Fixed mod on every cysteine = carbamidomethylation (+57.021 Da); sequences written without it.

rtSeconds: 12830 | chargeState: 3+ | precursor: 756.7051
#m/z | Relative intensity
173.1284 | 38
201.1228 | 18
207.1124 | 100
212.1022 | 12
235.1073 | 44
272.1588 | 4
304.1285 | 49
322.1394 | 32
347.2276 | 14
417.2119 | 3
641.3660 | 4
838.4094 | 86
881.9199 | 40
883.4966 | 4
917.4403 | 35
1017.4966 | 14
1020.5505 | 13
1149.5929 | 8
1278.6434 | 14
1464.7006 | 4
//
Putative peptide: AYSIASPNWEEHLEFFSIK, probability 0.99
Modified residues: none; Elemental formula: C107H150N24O31; Theoretical neutral mass: 2267.0899 Da; Matched intensity: 100%; Backbone bonds with an ion: 12 of 18; Protein match: Ferredoxin--NADP reductase (fpr-I, Q88MD5); Residues: 53-71; Organism: Pseudomonas putida; Observed mass: 2267.093 Da
Ion assignments:
| m/z | ion |
|---|---|
| 173.1284 | internal SI-CO |
| 201.1228 | internal SI |
| 207.1124 | a_2 |
| 212.1022 | internal PN |
| 235.1073 | b_2 |
| 272.1588 | internal SIA |
| 304.1285 | b_3-H2O |
| 322.1394 | b_3 |
| 347.2276 | y_3 |
| 417.2119 | b_4-H2O |
| 641.3660 | y_5 |
| 838.4094 | y_13^2 |
| 881.9199 | y_14^2 |
| 883.4966 | y_7 |
| 917.4403 | y_15^2 |
| 1017.4966 | y_17^2 |
| 1020.5505 | y_8 |
| 1149.5929 | y_9 |
| 1278.6434 | y_10 |
| 1464.7006 | y_11 |

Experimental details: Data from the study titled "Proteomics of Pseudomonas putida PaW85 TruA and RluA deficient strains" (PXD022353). This sample is of Pseudomonas putida KT2440 origin. Recorded for this sample: strain: PaW85 (KT2440 isogenic); material: whole cells; genotype: wild type; medium: M9 glucose + casamino acids; time: mid-log phase. The protease here was trypsin. Data acquired on LTQ Orbitrap XL.